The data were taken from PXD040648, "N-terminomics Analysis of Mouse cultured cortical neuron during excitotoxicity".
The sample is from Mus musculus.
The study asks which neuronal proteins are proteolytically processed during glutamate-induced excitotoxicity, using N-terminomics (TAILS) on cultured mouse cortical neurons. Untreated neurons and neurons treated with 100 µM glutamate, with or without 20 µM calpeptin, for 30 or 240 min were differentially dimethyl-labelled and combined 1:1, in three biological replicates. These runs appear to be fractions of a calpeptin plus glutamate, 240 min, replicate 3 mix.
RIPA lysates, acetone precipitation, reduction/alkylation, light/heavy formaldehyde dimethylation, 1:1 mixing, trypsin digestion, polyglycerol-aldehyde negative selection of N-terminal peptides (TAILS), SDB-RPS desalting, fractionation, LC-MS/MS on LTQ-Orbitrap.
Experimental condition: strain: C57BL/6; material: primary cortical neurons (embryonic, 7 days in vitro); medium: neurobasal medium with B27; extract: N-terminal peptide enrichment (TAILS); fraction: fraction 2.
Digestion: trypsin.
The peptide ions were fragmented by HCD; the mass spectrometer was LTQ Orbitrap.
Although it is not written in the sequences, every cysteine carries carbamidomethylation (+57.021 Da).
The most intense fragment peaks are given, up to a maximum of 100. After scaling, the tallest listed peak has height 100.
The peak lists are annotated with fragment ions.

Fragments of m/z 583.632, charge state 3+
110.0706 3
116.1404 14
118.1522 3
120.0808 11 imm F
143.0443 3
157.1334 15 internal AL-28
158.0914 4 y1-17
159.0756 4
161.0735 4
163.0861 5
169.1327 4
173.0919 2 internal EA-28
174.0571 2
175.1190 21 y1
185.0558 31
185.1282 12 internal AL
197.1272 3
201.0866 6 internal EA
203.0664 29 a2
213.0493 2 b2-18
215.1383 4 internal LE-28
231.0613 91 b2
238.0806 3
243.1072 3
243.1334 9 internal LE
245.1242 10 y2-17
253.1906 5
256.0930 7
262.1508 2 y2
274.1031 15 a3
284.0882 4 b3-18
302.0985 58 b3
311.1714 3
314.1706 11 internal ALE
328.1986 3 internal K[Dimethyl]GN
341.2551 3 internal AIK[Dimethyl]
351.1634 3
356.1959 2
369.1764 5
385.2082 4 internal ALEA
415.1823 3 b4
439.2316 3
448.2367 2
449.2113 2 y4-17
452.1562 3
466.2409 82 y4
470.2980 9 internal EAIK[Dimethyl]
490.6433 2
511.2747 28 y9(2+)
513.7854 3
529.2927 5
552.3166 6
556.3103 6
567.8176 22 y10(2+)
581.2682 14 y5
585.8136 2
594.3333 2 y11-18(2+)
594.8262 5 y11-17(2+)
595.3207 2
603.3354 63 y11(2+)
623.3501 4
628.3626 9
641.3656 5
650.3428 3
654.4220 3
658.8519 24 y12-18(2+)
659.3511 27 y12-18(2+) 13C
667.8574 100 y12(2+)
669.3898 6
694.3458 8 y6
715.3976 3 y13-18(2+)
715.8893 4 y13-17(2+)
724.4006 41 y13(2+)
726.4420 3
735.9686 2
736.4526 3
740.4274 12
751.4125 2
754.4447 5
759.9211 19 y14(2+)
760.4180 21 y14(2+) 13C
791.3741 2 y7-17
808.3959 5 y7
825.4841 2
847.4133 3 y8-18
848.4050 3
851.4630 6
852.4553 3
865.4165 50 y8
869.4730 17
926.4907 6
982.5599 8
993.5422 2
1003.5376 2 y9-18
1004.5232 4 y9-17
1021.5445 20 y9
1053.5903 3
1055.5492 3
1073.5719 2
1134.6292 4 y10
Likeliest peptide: DDALEAIK[Dimethyl]GNLDGFSR
Match confidence: fairly high
PTMs: dimethylation on K8 | Elemental formula: C75H121N21O27 | Calculated mass: 1747.8741 Da | Explained intensity: 78% | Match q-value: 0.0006 | Protein: Synergin gamma (Synrg, Q5SV85) | Protein's organism: Mus musculus | Measured neutral mass: 1747.874 Da | Order taken from the database: G13-F14